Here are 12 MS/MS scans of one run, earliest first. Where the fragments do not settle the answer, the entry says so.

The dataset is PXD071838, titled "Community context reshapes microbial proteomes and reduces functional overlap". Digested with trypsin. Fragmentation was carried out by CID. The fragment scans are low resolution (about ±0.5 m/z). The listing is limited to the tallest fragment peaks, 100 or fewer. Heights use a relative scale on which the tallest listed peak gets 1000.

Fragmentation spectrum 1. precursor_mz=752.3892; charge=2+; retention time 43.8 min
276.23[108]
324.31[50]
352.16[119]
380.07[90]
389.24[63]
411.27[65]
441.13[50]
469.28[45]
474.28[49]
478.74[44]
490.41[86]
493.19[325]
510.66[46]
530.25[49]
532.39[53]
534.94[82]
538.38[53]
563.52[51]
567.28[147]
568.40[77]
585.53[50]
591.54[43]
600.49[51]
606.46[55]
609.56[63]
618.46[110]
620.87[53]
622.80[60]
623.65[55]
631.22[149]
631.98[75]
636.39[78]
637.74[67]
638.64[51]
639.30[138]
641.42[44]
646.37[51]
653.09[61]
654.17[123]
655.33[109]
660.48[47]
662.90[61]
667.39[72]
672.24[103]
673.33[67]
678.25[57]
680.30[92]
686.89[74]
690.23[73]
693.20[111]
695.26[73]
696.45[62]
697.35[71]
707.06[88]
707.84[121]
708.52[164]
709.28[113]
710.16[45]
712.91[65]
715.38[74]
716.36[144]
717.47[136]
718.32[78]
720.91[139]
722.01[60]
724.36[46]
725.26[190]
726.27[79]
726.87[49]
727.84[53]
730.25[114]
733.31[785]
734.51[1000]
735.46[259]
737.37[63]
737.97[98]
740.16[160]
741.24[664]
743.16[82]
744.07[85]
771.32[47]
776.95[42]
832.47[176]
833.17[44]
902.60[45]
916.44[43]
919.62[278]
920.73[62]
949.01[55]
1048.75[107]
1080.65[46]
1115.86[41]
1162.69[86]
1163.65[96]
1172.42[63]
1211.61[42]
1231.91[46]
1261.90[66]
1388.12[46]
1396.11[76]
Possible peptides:
- ELVNESVN[Deamidated]QTLTR [90%]
- ELVNESVNQ[Deamidated]TLTR [10%]
These differ only in where the modification sits.
Calculated mass: 1502.7577 Da
Matched intensity: 23%
Bond coverage: 8 of 12
From protein: Multifunctional fusion protein (secD, A0A1M6EX27)
Peak assignments, taking the likeliest candidate:
  733.31 y6
  919.62 y8
  832.47 y7
  567.28 b5-H2O
  716.36 y6-NH3
  618.46 y5
  276.23 y2
  672.24 b6
  1162.69 y10
  490.41 y4
  715.38 y6-H2O
  389.24 y3
  920.73 y8 13C
  600.49 y5-H2O
  324.31 b3-H2O
  902.60 y8-NH3
  1211.61 b11-NH3

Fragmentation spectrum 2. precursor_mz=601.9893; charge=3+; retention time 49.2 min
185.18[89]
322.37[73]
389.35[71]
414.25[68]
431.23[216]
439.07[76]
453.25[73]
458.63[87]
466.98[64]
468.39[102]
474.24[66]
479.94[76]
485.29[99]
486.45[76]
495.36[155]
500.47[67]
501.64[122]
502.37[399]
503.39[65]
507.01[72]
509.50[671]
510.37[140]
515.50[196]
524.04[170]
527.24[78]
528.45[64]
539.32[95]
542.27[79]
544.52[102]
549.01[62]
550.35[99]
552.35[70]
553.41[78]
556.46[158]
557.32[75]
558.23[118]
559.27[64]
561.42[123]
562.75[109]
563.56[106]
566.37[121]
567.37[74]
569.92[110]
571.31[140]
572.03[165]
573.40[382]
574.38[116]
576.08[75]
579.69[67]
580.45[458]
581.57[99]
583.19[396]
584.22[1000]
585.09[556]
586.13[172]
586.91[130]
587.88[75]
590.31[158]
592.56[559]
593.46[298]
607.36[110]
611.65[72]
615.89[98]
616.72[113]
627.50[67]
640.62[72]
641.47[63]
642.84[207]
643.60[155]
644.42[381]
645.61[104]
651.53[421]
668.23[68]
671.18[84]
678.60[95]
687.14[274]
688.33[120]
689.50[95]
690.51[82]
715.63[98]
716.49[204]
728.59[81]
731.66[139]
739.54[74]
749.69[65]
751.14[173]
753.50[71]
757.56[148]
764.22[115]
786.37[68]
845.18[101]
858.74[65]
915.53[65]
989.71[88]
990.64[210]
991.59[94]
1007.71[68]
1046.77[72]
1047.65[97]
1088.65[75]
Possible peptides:
- NKDNANLYLIAAAQQR via the M+1 peak [99%]
Calculated mass: 1801.9435 Da
Matched intensity: 27%
Bond coverage: 7 of 15
From protein: Septum site-determining protein MinD (SAMN02745229_01684, A0A1M5YT35)
Peak assignments:
  580.45 b10 2+
  651.53 b12 2+
  502.37 y4
  573.40 y5
  644.42 y6
  687.14 b13 2+
  431.23 y3
  751.14 b14 2+
  524.04 b9 2+
  757.56 y7
  574.38 y5 13C
  645.61 y6 13C
  845.18 y15 2+
  485.29 y4-NH3
  615.89 b11 2+
  739.54 y7-H2O
  1046.77 b9
  753.50 b7-NH3
  414.25 y3-NH3
  503.39 y4 13C
  915.53 b8-H2O

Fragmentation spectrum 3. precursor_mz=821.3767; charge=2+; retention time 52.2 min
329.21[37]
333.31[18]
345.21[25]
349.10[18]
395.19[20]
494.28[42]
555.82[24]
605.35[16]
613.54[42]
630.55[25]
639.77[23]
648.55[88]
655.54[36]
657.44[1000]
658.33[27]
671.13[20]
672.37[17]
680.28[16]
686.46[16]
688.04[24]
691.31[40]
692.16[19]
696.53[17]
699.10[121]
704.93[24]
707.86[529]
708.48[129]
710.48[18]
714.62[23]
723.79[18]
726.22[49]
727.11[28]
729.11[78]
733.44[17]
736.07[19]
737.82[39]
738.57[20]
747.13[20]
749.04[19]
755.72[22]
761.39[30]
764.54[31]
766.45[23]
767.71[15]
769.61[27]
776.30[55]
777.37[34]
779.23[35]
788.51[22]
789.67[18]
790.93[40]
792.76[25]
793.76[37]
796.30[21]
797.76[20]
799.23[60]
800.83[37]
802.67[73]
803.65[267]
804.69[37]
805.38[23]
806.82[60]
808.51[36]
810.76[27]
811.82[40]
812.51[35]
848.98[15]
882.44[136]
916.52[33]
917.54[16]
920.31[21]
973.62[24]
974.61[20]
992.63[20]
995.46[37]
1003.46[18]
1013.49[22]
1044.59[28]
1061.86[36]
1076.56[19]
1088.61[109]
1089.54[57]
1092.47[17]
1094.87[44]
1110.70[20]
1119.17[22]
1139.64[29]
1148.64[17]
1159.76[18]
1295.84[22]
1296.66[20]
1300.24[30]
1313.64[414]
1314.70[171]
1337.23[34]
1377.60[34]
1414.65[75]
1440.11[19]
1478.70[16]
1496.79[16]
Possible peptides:
- NITPQN[Deamidated]GSFTSGFDR [95%]
Calculated mass: 1640.7431 Da
Matched intensity: 50%
Bond coverage: 7 of 14
From protein: Putative aldouronate transport system substrate-binding protein (SAMN02745229_01001, A0A1M5WCF6)
Peak assignments:
  657.44 y12 2+
  707.86 y13 2+
  1313.64 y12
  1314.70 y12 13C
  699.10 y13-H2O 2+
  1088.61 y10
  648.55 y12-H2O 2+
  1414.65 y13
  1089.54 y10 13C
  494.28 y4
  329.21 b3
  916.52 y8
  764.54 y14 2+
  1044.59 b10-NH3
  973.62 y9
  796.30 b8-NH3
  917.54 y8 13C

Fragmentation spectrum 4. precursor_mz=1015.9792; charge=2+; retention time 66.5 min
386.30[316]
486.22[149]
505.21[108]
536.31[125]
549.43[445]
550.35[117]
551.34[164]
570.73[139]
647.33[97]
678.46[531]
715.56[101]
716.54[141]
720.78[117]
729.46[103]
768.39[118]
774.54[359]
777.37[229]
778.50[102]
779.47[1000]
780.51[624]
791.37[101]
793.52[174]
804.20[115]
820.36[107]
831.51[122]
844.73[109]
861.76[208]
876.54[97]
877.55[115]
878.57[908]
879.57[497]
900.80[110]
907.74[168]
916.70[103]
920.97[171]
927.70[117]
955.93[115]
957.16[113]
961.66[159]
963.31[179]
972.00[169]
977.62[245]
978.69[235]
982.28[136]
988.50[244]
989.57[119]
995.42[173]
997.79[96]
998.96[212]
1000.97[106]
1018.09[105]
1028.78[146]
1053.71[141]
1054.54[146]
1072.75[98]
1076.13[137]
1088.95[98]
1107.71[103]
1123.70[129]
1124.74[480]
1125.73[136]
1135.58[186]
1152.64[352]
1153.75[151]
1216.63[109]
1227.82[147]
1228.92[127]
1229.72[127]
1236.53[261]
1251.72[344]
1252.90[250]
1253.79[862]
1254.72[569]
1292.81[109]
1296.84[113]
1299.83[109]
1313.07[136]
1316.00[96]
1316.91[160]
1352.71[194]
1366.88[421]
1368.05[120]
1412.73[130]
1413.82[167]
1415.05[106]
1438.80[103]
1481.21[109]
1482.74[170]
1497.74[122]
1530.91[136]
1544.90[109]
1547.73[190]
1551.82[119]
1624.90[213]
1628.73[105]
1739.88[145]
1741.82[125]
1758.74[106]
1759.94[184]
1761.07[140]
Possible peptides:
- YQDQEIEFVVTEYNPR via the M+1 peak [90%]
- YQDQ[Deamidated]EIEFVVTEYNPR [5%]
Deamidation and a 13C precursor both add about 1 Da.
Calculated mass: 2028.9429 Da
Matched intensity: 48%
Bond coverage: 9 of 15
From protein: Small subunit ribosomal protein S1 (SAMN02745229_03722, A0A1M6EGE7)
Peak assignments, taking the likeliest candidate:
  779.47 y6
  878.57 y7
  1253.79 y10
  780.51 y6 13C
  1254.72 y10 13C
  678.46 y5
  879.57 y7 13C
  1124.74 y9
  549.43 y4
  1366.88 y11
  1152.64 b9
  1251.72 b10
  386.30 y3
  1252.90 b10 13C
  977.62 y8
  777.37 b6
  1352.71 b11
  1135.58 b9-NH3
  1153.75 b9 13C
  1053.71 b8
  1125.73 y9 13C
  1368.05 y11 13C
  550.35 y4 13C
  1107.71 y9-NH3
  778.50 b6 13C
  647.33 b5-NH3

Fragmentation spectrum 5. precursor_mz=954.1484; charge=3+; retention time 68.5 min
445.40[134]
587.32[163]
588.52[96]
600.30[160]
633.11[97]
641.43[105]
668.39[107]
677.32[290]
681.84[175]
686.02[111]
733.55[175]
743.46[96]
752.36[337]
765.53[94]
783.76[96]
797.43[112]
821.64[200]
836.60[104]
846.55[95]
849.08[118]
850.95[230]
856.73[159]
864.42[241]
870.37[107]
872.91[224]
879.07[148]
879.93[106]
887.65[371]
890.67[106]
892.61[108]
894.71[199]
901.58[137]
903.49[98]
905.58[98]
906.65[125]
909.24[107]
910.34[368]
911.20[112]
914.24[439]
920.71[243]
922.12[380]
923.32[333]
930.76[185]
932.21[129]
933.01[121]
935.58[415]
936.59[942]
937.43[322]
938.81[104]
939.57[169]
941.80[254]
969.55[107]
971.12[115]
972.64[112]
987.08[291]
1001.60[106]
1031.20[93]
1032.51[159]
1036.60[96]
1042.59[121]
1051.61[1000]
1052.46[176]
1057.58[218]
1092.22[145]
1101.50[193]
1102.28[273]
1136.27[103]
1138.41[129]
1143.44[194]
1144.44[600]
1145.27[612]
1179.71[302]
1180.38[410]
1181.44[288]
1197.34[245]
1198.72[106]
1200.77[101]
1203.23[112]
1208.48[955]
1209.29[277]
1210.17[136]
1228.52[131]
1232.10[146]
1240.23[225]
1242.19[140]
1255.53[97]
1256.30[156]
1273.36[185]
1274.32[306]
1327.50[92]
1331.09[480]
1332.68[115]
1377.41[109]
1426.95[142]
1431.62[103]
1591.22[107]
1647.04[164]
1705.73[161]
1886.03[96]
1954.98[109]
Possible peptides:
- SLDEGASVEYDVIQ[Deamidated]GEKGPQAVNVNKL [80%]
- SLDEGASVEYDVIQGEKGPQ[Deamidated]AVNVNKL [15%]
These differ only in where the modification sits.
From protein: Cold shock protein (Beta-ribbon, CspA family) (SAMN02745229_03043, A0A1M6AVD0)
Peak assignments, taking the likeliest candidate:
  1051.61 y19 2+ or b10
  1208.48 y23 2+
  1144.44 y21 2+
  1331.09 y25 2+
  1180.38 y22 2+
  887.65 y25 3+
  987.08 y18 2+
  677.32 y13 2+
  1101.50 y20 2+
  1273.36 y24 2+
  587.32 y5
  870.37 b9-H2O
  668.39 y6-H2O or y13-H2O 2+
  905.58 y17 2+

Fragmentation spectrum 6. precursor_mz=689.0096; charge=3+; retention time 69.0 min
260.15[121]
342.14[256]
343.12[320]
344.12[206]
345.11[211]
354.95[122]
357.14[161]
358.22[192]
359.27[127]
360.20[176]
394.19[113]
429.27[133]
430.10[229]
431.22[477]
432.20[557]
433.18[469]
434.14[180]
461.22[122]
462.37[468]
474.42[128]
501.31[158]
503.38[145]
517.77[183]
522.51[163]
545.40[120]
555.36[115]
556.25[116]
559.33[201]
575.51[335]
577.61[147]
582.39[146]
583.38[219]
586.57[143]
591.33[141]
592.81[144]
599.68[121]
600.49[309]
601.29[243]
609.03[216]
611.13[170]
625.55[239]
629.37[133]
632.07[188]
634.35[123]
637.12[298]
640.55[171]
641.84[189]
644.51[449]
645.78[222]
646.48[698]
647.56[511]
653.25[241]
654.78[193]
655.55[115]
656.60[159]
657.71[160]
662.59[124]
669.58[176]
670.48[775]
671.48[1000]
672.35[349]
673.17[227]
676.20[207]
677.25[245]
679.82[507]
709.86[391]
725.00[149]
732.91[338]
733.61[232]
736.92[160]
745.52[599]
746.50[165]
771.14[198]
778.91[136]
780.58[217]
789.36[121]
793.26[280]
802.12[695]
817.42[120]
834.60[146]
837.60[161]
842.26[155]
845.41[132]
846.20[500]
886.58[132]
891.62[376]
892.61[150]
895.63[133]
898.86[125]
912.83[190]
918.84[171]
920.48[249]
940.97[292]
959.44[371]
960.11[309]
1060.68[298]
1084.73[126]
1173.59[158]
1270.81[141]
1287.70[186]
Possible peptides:
- IASTNISEDELNMAISDIK via the M+1 peak [99%]
Calculated mass: 2063.0093 Da
Matched intensity: 26%
Bond coverage: 8 of 18
From protein: ABC-type Na+ efflux pump, permease component (SAMN02745229_03654, A0A1M6E468)
Peak assignments:
  670.48 b7-NH3
  646.48 y6
  802.12 b15 2+
  745.52 b14 2+
  462.37 y4
  644.51 b12 2+
  709.86 b13 2+
  891.62 y8
  959.44 b18 2+
  732.91 y13 2+
  575.51 y5
  600.49 b6
  1060.68 b10
  1287.70 b12
  892.61 y8 13C

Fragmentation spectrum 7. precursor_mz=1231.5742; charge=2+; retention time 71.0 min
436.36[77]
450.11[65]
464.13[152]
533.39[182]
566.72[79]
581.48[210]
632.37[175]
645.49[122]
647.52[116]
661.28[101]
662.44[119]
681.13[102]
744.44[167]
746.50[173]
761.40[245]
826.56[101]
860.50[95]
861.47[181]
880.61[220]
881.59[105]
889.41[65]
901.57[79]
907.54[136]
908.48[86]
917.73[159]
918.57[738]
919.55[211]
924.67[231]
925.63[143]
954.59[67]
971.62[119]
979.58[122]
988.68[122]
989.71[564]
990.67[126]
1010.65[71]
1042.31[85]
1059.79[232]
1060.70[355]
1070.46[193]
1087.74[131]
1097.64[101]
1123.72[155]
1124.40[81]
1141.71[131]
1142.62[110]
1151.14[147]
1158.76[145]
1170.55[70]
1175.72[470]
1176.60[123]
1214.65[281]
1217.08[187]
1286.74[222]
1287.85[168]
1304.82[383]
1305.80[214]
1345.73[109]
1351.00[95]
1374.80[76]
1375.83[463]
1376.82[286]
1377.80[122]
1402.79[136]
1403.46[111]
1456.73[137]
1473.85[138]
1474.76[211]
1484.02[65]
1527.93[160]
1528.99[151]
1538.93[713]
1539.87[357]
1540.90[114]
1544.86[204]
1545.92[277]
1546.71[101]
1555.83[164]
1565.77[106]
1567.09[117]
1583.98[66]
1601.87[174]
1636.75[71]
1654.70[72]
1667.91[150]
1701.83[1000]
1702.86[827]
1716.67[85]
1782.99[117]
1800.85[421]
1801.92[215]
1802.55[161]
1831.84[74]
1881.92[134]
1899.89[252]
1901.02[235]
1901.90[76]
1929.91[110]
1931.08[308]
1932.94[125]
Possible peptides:
- YNADVVVYYAEDAAGN[Deamidated]NVTDAVK [90%]
- YNADVVVYYAEDAAGNN[Deamidated]VTDAVK [5%]
These differ only in where the modification sits.
Calculated mass: 2461.1285 Da
Matched intensity: 66%
Bond coverage: 15 of 22
From protein: LPXTG-motif cell wall anchor domain-containing protein/fimbrial isopeptide formation D2 domain-containing protein (SAMN02745229_01516, A0A1M5YIL5)
Peak assignments, taking the likeliest candidate:
  1701.83 y16
  1702.86 y16 13C
  918.57 y9
  1538.93 y15
  989.71 y10
  1175.72 y12
  1375.83 y14
  1800.85 y17
  1304.82 y13
  1539.87 y15 13C
  1060.70 y11
  1376.82 y14 13C
  1899.89 y18
  761.40 b7
  1901.02 y18 13C
  1059.79 a9
  924.67 b8
  1286.74 y13-H2O
  1801.92 y17 13C
  1305.80 y13 13C
  919.55 y9 13C
  1544.86 b14
  533.39 y5
  861.47 y8
  632.37 y6
  1601.87 b15
  746.50 y7
  744.44 b7-NH3
  464.13 b4
  1158.76 b10
  925.63 b8 13C
  1473.85 b13
  1456.73 b13-NH3
  1402.79 b12
  907.54 b8-NH3
  1087.74 b9
  1141.71 b10-NH3
  990.67 y10 13C
  1176.60 y12 13C
  645.49 b6-NH3
  662.44 b6
  971.62 y10-H2O
  1782.99 y17-H2O
  1142.62 b10-NH3 13C
  1929.91 b18
  908.48 b8-NH3 13C
  901.57 y9-NH3
  436.36 a4
  1374.80 a12
  1583.98 b15-H2O

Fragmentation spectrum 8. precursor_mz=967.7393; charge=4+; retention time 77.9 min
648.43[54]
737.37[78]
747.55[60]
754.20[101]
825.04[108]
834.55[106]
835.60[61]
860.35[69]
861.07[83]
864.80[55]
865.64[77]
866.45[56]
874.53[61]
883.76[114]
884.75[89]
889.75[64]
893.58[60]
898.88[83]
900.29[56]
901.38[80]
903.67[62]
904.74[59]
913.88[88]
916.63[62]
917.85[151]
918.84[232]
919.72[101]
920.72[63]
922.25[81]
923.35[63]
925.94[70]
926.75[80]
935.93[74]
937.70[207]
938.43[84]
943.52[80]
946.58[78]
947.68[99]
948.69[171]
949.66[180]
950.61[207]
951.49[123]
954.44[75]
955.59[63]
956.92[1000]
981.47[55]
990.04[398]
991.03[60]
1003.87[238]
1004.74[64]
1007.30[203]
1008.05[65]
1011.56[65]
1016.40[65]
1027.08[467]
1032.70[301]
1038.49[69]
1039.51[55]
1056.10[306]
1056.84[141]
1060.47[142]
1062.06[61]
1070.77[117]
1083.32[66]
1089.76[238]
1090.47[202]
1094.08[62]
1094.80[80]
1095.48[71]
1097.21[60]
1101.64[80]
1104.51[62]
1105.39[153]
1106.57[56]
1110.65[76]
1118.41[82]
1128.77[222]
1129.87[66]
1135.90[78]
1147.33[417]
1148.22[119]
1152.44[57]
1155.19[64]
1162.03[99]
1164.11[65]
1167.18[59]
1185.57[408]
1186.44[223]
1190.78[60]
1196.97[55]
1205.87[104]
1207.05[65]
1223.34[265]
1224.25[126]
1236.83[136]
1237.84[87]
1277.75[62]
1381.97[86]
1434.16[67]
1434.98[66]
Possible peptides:
- QAIDGDTAQVGPQISEHLGIPVISYAEEISVDEKEK via the M+2 peak [95%]
Calculated mass: 3864.9269 Da
Matched intensity: 31%
Bond coverage: 13 of 35
From protein: Electron transfer flavoprotein small subunit (SAMN02745229_03519, A0A1M6DGJ7)
Peak assignments:
  956.92 y26 3+
  1147.33 y32 3+
  1185.57 y33 3+
  1003.87 y18 2+
  1089.76 y30 3+
  1128.77 y20 2+
  937.70 y25 3+
  950.61 b19-H2O 2+ or y26-H2O 3+
  1060.47 y19 2+
  1236.83 y22 2+
  825.04 y22 3+
  834.55 y7
  947.68 y8
  1038.49 b11-H2O
  835.60 y7 13C
  900.29 b9
  981.47 b10-H2O
  648.43 y5

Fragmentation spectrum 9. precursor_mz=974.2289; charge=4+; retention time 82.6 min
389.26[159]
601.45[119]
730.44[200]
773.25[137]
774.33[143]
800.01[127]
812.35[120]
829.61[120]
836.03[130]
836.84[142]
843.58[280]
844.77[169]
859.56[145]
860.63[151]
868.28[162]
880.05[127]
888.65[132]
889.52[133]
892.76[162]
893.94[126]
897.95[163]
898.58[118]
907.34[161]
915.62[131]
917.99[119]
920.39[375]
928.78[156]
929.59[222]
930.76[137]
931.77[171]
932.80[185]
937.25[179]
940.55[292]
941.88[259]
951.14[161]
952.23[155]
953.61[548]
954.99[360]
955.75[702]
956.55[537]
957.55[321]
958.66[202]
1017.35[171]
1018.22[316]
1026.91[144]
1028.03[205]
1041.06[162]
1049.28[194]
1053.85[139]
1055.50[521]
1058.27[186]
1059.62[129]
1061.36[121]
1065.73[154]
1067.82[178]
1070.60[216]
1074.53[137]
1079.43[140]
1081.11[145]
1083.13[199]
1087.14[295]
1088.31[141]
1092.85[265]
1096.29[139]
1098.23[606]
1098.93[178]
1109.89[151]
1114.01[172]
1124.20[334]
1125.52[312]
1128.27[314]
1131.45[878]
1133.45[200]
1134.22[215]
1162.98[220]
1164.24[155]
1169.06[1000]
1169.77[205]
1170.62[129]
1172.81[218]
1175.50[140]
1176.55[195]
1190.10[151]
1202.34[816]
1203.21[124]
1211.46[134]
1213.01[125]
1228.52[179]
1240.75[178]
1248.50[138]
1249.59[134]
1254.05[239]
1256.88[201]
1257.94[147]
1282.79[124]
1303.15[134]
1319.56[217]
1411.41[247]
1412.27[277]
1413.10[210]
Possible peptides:
- LSEEDPTFQVHTN[Deamidated]HETGQTIIAGMGEVQLEVIVDR [35%]
- LSEEDPTFQVHTNHETGQ[Deamidated]TIIAGMGEVQLEVIVDR [10%]
- LSEEDPTFQ[Deamidated]VHTNHETGQTIIAGMGEVQLEVIVDR [10%]
Peak assignments, taking the likeliest candidate:
  1202.34 b33 3+
  953.61 b17-H2O 2+ or y8-H2O
  1055.50 b29 3+
  843.58 y7
  1254.05 b23 2+
  1319.56 b24 2+
  1070.60 y9
  1256.88 y11
  730.44 y6
  1133.45 b20 2+
  844.77 y7 13C
  389.26 y3
  1190.10 b21 2+
  1257.94 y11 13C
  601.45 y5

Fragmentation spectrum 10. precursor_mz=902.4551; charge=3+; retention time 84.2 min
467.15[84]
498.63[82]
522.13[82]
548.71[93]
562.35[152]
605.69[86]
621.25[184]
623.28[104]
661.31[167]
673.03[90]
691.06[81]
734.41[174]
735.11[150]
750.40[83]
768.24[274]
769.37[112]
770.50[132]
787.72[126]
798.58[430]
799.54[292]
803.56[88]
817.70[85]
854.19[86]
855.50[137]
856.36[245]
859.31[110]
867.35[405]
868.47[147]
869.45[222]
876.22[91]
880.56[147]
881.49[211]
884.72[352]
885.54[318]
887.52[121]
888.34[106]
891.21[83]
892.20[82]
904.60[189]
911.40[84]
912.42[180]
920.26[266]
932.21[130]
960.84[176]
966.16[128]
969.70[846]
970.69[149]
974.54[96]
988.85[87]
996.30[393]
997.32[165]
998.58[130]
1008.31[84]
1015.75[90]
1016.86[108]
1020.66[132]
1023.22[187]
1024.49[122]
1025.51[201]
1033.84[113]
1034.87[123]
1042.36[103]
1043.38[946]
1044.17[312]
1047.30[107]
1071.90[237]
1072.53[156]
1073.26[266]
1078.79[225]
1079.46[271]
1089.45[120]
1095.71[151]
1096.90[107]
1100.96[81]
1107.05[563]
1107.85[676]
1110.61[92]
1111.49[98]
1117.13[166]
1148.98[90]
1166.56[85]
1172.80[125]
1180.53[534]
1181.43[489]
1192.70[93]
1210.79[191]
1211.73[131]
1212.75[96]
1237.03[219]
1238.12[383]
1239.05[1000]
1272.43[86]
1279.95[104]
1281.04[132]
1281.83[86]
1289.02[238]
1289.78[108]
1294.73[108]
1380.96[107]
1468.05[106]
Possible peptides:
- M[Oxidation]T[Dehydrated]DFGAFVELESGIDALLHVSQISK [75%]
- M[Oxidation]TD[Dehydrated]FGAFVELESGIDALLHVSQISK [15%]
These differ only in where the modification sits.
From protein: Small subunit ribosomal protein S1 (SAMN02745229_03722, A0A1M6EGE7)
Peak assignments, taking the likeliest candidate:
  1043.38 y19 2+
  969.70 y18 2+
  1107.05 y21 2+
  1180.53 y22 2+ or b22 2+
  798.58 y7
  867.35 b8
  996.30 b9
  1238.12 y23 2+
  768.24 b7
  920.26 y17 2+
  1078.79 y20 2+
  1210.79 y11
  1023.22 b19 2+
  621.25 b6
  734.41 y14 2+
  661.31 y6
  997.32 b9 13C
  1072.53 b20 2+
  562.35 y5
  1095.71 y10
  868.47 b8 13C
  855.50 y16 2+
  1211.73 y11 13C
  1024.49 y9
  769.37 b7 13C
  1096.90 y10 13C
  1279.95 y24 2+ or b24 2+
  911.40 y8
  691.06 y13 2+

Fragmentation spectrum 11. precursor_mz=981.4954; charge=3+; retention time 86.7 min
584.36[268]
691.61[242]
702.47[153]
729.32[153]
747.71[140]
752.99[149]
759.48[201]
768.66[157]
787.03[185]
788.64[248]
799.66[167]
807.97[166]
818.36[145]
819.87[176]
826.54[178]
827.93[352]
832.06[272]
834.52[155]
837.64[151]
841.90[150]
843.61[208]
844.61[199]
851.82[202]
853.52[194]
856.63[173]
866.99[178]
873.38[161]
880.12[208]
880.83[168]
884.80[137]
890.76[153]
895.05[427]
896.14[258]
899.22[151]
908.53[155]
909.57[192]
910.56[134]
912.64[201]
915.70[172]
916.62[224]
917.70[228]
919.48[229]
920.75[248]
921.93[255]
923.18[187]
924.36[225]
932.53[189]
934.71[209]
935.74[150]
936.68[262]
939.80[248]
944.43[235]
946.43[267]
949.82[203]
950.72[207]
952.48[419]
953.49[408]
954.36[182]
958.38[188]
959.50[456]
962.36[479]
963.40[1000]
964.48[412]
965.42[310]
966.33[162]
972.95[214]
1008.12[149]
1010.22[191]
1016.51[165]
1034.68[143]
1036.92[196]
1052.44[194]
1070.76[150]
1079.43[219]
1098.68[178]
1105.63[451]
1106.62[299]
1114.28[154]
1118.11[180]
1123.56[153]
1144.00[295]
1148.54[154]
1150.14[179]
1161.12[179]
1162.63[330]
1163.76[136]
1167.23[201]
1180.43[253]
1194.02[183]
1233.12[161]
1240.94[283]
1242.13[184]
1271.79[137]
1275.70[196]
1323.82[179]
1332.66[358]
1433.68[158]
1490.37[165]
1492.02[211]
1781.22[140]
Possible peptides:
- DLQQVYLDSFLSISGIGEGDITETVNK via the M+1 peak [70%]
Peak assignments:
  959.50 y9-NH3
  1105.63 y10
  1332.66 y13
  1162.63 y11
  1106.62 y10 13C
  584.36 b5
  691.61 y6
  919.48 y8
  1275.70 y12
  866.99 y17 2+
  890.76 b16 2+
  729.32 b6-H2O
  1163.76 y11 13C

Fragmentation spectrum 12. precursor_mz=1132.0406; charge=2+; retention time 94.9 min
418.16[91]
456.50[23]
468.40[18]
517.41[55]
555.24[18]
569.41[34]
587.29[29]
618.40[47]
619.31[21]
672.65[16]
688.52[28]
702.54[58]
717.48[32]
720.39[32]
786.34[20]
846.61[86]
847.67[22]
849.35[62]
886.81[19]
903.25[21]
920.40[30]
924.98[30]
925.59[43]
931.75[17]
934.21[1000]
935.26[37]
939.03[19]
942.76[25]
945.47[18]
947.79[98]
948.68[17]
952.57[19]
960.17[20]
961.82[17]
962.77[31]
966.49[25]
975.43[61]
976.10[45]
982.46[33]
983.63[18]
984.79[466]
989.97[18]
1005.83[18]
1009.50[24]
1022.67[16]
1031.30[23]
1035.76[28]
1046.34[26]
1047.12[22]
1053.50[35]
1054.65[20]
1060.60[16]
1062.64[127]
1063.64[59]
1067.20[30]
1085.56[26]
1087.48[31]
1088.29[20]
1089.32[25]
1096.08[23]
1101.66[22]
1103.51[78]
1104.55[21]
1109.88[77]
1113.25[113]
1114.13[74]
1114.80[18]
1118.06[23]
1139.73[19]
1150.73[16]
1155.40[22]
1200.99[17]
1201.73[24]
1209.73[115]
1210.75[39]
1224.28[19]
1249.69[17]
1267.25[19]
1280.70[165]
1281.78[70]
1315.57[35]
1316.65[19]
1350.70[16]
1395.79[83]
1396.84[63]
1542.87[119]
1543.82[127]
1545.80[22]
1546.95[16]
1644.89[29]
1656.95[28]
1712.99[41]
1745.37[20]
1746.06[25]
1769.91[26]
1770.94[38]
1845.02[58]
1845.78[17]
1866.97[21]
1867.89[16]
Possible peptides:
- YMTPGGIFDAFDTEVTVWGR via the M+1 peak [90%]
Calculated mass: 2261.0463 Da
Matched intensity: 65%
Bond coverage: 15 of 19
From protein: Electron transfer flavoprotein small subunit (SAMN02745229_03519, A0A1M6DGJ7)
Peak assignments:
  934.21 y17 2+
  984.79 y18 2+
  1280.70 y11
  1543.82 y13 13C
  1062.64 y9
  1542.87 y13
  1209.73 y10
  947.79 y8
  418.16 y3
  846.61 y7
  1395.79 y12
  1281.78 y11 13C
  1396.84 y12 13C
  1063.64 y9 13C
  702.54 b7-H2O
  1845.02 b17
  517.41 y4
  618.40 y5
  1712.99 y15
  1210.75 y10 13C
  1053.50 b10
  1315.57 b12
  982.46 b9
  717.48 y6
  720.39 b7
  1644.89 b15
  1769.91 y16
  1545.80 b14
  847.67 y7 13C
  619.31 y5 13C
  1866.97 y17
  1054.65 b10 13C
  1316.65 b12 13C
  983.63 b9 13C
  948.68 y8 13C
  1546.95 b14 13C
  1867.89 y17 13C